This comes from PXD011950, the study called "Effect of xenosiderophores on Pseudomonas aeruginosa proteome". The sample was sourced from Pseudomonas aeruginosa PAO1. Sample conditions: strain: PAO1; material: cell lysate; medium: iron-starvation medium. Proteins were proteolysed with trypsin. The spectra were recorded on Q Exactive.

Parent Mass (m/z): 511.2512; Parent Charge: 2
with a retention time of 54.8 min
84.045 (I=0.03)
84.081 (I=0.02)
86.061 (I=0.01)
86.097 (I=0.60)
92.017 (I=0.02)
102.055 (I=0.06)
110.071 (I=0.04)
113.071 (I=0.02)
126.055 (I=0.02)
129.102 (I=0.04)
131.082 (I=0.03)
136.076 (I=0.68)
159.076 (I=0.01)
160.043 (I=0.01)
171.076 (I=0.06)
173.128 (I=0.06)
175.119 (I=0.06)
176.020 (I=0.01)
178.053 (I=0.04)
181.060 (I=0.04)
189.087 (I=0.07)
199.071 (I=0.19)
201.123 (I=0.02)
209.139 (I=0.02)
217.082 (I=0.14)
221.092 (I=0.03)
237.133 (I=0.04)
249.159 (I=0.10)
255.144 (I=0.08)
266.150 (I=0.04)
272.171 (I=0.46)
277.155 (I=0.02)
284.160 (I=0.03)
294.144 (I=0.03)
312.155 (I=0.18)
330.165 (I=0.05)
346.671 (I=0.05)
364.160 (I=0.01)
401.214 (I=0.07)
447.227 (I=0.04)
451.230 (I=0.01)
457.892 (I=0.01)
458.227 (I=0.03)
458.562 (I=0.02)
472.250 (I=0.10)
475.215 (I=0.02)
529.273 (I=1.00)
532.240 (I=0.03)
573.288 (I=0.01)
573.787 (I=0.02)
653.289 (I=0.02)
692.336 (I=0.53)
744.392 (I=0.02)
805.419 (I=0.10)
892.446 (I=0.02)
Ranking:
1) ESLYGAEPR [99%]
Precursor error: +0.2 ppm | Explained intensity: 87% | Bonds covered: 8 of 8 | Protein's organism: Pseudomonas aeruginosa | Neutral mass: 1020.488 Da | Order not shown by the fragments: none
Explained peaks: 84.045 = imm E-18, 86.097 = imm L/I, 102.055 = a1, 136.076 = imm Y, 173.128 = SL-28 internal, 175.119 = y1, 189.087 = a2, 199.071 = b2-18, 201.123 = SL internal, 217.082 = b2, 221.092 = YG internal, 249.159 = LY-28 internal, 255.144 = y2-17, 272.171 = y2, 277.155 = LY internal, 312.155 = b3-18, 330.165 = b3, 346.671 = y6^2, 401.214 = y3, 472.250 = y4, 475.215 = b4-18, 529.273 = y5, 532.240 = b5-18, 692.336 = y6, 805.419 = y7, 892.446 = y8